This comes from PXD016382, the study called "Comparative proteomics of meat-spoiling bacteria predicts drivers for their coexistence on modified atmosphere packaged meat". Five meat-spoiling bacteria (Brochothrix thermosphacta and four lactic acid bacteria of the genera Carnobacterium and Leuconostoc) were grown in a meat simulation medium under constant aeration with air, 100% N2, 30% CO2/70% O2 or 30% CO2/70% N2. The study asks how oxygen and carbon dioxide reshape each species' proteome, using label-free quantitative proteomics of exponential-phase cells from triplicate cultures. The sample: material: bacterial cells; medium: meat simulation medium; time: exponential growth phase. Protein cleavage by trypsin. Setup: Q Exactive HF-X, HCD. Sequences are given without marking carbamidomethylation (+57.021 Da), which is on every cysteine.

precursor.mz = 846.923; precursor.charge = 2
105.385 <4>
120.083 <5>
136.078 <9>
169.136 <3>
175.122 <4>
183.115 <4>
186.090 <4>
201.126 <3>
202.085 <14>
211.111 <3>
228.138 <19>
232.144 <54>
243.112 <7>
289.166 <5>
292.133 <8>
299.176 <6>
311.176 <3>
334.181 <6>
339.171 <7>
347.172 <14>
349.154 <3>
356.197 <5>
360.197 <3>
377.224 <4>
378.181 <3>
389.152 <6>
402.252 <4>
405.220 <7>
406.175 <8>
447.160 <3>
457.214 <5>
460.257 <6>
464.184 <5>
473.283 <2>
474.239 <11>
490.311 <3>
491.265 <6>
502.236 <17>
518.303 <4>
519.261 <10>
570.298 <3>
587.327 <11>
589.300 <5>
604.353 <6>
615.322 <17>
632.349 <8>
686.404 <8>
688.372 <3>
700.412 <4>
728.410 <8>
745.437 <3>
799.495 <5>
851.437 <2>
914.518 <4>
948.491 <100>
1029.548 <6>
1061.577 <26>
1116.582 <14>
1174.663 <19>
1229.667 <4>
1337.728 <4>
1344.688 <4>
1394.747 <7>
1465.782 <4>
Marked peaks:
1116.582 → y10
202.085 → b2
686.404 → y6
1029.548 → y9
464.184 → b4
120.083 → Imm-F
799.495 → y7
289.166 → y2
914.518 → y8
175.122 → y1
1229.667 → y11
1344.688 → y12
402.252 → y3
447.160 → b4-17
349.154 → b3
Top hit: SNFDLSN(deam)DLGNLLNR (confident)
Calculated monoisotopic mass: 1691.8115 Da | Matched intensity: 15% | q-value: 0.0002 | From protein: Methionine--tRNA ligase (metS, A0A1D2KGM5) | Residues: 359-373